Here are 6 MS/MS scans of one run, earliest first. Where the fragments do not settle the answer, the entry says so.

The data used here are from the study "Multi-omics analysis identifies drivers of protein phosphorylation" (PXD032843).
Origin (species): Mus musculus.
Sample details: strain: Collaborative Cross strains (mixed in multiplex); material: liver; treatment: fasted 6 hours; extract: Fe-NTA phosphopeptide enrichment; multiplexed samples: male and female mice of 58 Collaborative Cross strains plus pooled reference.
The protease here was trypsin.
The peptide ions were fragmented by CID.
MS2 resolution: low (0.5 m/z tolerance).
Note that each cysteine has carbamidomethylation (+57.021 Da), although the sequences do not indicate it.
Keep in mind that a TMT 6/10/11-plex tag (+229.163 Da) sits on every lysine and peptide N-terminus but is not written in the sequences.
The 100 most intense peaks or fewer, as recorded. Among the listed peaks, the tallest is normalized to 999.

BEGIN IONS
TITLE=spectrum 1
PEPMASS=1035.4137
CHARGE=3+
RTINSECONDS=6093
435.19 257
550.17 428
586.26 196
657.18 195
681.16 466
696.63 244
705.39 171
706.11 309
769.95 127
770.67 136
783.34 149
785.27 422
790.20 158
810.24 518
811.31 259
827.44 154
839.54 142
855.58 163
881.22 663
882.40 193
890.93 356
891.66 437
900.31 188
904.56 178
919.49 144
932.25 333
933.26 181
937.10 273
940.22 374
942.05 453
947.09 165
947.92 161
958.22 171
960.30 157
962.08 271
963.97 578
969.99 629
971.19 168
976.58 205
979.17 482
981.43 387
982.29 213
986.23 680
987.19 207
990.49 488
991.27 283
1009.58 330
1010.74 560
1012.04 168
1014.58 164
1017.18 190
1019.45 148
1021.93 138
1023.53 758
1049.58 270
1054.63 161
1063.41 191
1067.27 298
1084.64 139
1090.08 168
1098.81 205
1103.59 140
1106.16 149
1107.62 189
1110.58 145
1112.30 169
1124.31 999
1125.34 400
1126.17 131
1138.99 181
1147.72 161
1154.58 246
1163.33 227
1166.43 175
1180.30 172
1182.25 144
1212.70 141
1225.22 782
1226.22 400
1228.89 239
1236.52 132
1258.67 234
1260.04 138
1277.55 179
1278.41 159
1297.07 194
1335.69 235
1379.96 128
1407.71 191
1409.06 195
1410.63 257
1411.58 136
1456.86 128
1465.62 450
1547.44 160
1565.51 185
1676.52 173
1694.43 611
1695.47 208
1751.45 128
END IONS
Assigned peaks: 435.19: y3 +FLR | 550.17: y4 +D | 681.16: y5 +M | 810.24: y6 +E | 881.22: y7 +A | 1124.31: y10 +GGE | 1225.22: y11 +T | 706.11: y14^2 +GGA | 770.67: y15^2 +E | 1260.04: y23^2 | 586.26: b3 +VQE | 657.18: b4 +A | 785.27: b5 +Q | 900.31: b6 +D | 1182.25: b8 +S[Phospho]D | 1565.51: b11 +S[Phospho]DT | 1694.43: b12 +E | 1751.45: b13 +G | 940.22: b15^2 +GA | 990.49: b16^2 +T | 1112.30: b19^2 +GGE | 1147.72: b20^2 +A | 1409.06: b24^2 | 1465.62: b25^2 +L | 1547.44: b11-H2O | 827.44: b13-H3PO4^2 | 891.66: b15-H3PO4^2 | 942.05: b16-H3PO4^2 | 1063.41: b19-H3PO4^2 | 1098.81: b20-H3PO4^2 | 1138.99: b20-H2O^2 | 1163.33: b21-H3PO4^2 | 1228.89: b22-H3PO4^2 | 1019.45: y19^2 or b17^2 | 1067.27: b7 or y9 | 811.31: y6 13C | 882.40: y7 13C | 1125.34: y10 13C | 1226.22: y11 13C | 1695.47: b12 13C
Best match: VQEAQDS[Phospho]DS[Phospho]DTEGGATGGEAEMDFLR
Conf.: tentative
Could also be: VQEAQDSDS[Phospho]DT[Phospho]EGGATGGEAEMDFLR [speculative]; VQEAQDS[Phospho]DSDT[Phospho]EGGATGGEAEMDFLR [speculative]
The fragments leave the site open.

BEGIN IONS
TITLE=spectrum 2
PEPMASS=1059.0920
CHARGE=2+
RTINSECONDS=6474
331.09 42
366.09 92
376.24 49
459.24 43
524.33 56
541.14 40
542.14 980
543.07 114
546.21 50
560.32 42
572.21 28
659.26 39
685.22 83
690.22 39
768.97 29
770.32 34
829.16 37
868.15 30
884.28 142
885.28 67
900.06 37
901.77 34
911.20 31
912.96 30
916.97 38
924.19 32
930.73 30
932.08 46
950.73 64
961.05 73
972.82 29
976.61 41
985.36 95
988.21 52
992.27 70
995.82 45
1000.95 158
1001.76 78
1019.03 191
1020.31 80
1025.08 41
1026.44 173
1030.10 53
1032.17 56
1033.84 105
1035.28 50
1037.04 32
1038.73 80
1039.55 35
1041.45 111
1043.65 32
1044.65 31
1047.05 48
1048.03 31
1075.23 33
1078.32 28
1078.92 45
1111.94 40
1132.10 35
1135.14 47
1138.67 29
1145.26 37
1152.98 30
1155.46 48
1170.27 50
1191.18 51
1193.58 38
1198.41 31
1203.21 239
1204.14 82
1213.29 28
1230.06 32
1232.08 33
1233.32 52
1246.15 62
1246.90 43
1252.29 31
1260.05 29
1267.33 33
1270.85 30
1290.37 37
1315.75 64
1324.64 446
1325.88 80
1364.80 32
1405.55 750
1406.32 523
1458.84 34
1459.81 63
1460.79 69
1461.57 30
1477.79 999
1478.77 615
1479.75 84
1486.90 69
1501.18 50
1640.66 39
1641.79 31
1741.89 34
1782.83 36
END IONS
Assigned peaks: 376.24: y1 +K | 884.28: y6 | 1193.58: y8 +QT[Phospho] | 1460.79: y11 +PLG | 331.09: b1 +T | 459.24: b2 +Q | 560.32: b3 +T | 1458.84: b11 | 1741.89: b14 +LGL | 1459.81: y12-H3PO4 | 542.14: b3-H2O | 543.07: b3-H2O 13C | 885.28: y6 13C
Best match: TQTPPLGQT[Phospho]PQLGLK
Conf.: good
Monoisotopic mass: 2116.1699 Da

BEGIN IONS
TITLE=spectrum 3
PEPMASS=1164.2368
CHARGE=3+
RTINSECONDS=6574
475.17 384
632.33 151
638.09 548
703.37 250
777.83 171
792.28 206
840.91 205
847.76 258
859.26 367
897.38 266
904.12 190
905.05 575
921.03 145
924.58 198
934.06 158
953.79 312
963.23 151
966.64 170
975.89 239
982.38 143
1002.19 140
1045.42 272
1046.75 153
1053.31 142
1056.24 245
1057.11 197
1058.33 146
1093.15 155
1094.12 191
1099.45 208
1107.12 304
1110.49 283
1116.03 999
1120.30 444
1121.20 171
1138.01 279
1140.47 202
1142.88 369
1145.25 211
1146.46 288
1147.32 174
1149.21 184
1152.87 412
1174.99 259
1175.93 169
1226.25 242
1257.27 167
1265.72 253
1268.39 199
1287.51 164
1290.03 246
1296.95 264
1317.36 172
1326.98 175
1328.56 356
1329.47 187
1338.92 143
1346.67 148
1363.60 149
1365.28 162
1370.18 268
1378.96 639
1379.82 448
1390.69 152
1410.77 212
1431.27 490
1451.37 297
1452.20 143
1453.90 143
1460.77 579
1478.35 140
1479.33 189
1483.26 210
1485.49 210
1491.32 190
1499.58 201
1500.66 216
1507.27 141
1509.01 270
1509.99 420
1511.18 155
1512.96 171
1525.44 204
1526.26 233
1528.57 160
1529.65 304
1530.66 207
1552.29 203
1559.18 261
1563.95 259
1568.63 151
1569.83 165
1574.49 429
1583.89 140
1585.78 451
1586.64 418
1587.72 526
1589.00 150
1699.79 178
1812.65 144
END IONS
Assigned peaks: 475.17: y2 +VK | 703.37: y4 +LD | 859.26: y6 +GV | 1045.42: y8 +GE | 1528.57: y12 | 1585.78: y13 +G | 1107.12: y18^2 | 1142.88: y19^2 +A | 953.79: b15^2 | 1451.37: b25^2 | 1568.63: y13-NH3 | 638.09: b4-H3PO4 | 847.76: b14-H3PO4^2 | 1509.01: b27-H3PO4^2 or b26^2 | 1569.83: y13-NH3 13C | 1586.64: y13 13C
Best match: DSHS[Phospho]PEGSTATYHLLGPQEEGEGVLDVK
Conf.: fair
Could also be: DS[Phospho]HSPEGSTATYHLLGPQEEGEGVLDVK [speculative]; DSHSPEGS[Phospho]TATYHLLGPQEEGEGVLDVK [speculative]
The fragments leave the site open.

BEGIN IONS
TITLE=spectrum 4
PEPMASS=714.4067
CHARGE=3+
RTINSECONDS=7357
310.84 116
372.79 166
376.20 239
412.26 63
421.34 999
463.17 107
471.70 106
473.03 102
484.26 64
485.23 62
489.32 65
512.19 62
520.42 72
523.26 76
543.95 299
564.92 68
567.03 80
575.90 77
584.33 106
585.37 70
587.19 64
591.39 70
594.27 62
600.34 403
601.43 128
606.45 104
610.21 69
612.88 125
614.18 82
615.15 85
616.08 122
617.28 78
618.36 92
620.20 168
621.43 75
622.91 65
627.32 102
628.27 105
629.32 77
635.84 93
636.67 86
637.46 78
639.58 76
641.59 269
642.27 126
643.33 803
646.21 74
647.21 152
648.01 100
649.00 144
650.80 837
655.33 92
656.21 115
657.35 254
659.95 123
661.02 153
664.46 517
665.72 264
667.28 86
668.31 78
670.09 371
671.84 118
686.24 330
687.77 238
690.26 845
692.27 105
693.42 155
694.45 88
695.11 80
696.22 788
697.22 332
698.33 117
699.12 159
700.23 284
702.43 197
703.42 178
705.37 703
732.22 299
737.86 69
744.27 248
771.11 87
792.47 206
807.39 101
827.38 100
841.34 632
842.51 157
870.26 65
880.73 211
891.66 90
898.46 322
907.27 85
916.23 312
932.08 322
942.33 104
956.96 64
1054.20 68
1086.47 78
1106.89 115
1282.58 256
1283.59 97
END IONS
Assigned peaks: 376.20: y1 +K | 463.17: y2 +S | 647.21: y4 +PS | 744.27: y5 +P | 372.79: y5^2 | 841.34: y6 +P | 421.34: y6^2 | 942.33: y7 +T | 471.70: y7^2 | 627.32: y10^2 +VVL | 1086.47: b8 | 543.95: b8^2 | 600.34: b9^2 +L | 650.80: b10^2 +T | 412.26: b2-H3PO4 | 686.24: b4-H2O | 870.26: b6-H2O | 591.39: b9-H2O^2 | 690.26: b11-H2O^2 | 699.12: b12-H3PO4^2 or b11^2 | 842.51: y6 13C
Best match: IS[Phospho]PPPSVVLTPPPSSK
Conf.: good
Could also be: ISPPPS[Phospho]VVLTPPPSSK [speculative]
The fragments leave the site open.
Monoisotopic mass: 2140.1951 Da

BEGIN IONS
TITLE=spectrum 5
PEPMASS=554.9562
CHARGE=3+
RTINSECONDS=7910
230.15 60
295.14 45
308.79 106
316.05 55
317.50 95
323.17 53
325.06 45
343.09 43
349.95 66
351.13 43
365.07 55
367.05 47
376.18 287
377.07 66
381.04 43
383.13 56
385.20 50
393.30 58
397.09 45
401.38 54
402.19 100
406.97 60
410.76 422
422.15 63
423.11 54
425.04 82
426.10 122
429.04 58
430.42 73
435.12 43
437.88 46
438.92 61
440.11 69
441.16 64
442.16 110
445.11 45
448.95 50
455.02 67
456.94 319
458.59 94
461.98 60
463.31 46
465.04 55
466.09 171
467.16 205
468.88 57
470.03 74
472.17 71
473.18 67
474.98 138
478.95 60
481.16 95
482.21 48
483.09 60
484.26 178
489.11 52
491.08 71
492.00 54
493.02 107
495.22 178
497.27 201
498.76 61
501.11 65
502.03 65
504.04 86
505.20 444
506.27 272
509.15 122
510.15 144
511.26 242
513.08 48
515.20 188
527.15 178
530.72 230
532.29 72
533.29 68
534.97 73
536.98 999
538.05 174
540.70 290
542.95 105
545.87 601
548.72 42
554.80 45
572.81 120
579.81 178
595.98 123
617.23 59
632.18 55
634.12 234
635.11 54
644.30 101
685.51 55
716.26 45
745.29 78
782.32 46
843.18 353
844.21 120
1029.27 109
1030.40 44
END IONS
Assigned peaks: 376.18: y1 +K | 505.20: y2 +E | 634.12: y3 +E | 317.50: y3^2 | 410.76: y4^2 +W | 467.16: y5^2 +L | 843.18: b5 | 1029.27: b6 +W | 515.20: b6^2 | 579.81: b7^2 +E | 632.18: b4-H3PO4 | 745.29: b5-H3PO4 | 466.09: b6-H3PO4^2 | 530.72: b7-H3PO4^2 | 644.30: b8^2 or y8^2 | 635.11: y3 13C | 844.21: b5 13C | 1030.40: b6 13C
Best match: FS[Phospho]SVLWEEK
Conf.: tentative
Could also be: FSS[Phospho]VLWEEK [tentative]
The fragments leave the site open.

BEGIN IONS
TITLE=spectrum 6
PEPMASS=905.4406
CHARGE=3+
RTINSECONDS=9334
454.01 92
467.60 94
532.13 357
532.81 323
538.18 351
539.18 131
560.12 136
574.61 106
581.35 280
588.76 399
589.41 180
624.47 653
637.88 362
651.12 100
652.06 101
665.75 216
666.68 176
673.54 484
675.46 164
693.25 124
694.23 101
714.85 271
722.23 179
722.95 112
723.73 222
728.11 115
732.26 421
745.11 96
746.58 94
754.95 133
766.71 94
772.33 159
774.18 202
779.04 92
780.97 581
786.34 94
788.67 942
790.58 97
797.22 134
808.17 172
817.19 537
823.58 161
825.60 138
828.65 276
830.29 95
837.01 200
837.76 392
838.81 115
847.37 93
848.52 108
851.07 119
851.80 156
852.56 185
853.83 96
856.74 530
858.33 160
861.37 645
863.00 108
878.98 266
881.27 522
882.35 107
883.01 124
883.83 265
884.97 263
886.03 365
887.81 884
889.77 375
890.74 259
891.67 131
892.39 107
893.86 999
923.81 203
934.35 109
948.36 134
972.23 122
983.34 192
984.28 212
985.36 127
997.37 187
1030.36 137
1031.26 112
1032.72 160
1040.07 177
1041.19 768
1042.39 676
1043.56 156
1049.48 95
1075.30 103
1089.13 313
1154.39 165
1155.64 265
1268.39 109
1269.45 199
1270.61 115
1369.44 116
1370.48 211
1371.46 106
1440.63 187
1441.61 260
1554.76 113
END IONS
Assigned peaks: 538.18: y4 | 722.23: y6 +AI | 1440.63: y13 | 581.35: b8^2 | 637.88: b9^2 +I | 673.54: b10^2 +A | 723.73: b11^2 +T | 780.97: b12^2 +N | 837.76: b13^2 +L | 1032.72: b17^2 | 1089.13: b18^2 +I | 532.13: b8-H3PO4^2 | 588.76: b9-H3PO4^2 | 624.47: b10-H3PO4^2 | 732.26: b12-H3PO4^2 | 788.67: b13-H3PO4^2 | 817.19: b14-H3PO4^2 | 1040.07: b18-H3PO4^2 | 539.18: y4 13C
Best match: DQS[Phospho]PASHEIATNLGDFAISLYR
Conf.: tentative
Could also be: DQSPAS[Phospho]HEIATNLGDFAISLYR [tentative]
The fragments leave the site open.